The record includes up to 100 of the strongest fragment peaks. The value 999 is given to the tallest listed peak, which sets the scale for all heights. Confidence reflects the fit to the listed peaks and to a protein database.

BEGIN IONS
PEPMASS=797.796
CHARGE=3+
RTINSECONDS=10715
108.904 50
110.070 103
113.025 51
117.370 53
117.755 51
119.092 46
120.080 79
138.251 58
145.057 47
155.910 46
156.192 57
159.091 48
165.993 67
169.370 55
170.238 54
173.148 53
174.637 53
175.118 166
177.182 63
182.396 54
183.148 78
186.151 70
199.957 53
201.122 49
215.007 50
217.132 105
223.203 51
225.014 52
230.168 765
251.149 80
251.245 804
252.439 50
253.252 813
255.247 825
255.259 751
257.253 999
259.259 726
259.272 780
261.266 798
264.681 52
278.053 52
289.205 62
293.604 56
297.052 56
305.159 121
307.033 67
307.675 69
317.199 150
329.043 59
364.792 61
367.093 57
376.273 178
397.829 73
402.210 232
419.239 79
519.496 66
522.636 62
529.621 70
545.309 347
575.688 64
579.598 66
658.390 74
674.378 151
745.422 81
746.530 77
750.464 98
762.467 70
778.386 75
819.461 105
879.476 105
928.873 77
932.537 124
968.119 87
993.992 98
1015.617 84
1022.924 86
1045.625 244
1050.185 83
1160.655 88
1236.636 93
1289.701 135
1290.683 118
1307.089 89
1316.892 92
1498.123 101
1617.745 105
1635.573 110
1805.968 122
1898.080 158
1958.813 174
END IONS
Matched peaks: 175.118 -> y1 +R, 419.239 -> y3 +PF, 819.461 -> y7, 932.537 -> y8 +L, 1045.625 -> y9 +L, 1160.655 -> y10 +D, 1289.701 -> y11 +E, 317.199 -> b1 +[+229.1629]-S, 545.309 -> b3 +ID, 658.390 -> b4 +L, 745.422 -> b5 +S, 305.159 -> y2-17, 402.210 -> y3-17, 289.205 -> a1, 120.080 -> Imm-F, 230.168 -> tag ion
Assignment: [+229.1629]-SIDLSK[+229.1629]EDLLLSSLPFR (prob. 90%)
Mods: a TMT 6/10/11-plex tag on the N-terminus and a TMT 6/10/11-plex tag on K6 | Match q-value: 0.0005 | Organism: Mytilus galloprovincialis | Order not fixed by the main ion series: I2-D3, L11-L14, P15-F16

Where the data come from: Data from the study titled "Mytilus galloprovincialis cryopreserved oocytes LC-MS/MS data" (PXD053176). Source organism: Mytilus galloprovincialis. Recorded for this sample: material: oocytes; multiplexed conditions: seawater control, DMSO 1.5 M, ethylene glycol 1.5 M, each cryoprotectant with flash freezing or monitored slow freezing; fraction: 7. The proteins were cleaved with trypsin. What were the spectra measured on? LTQ Orbitrap Elite.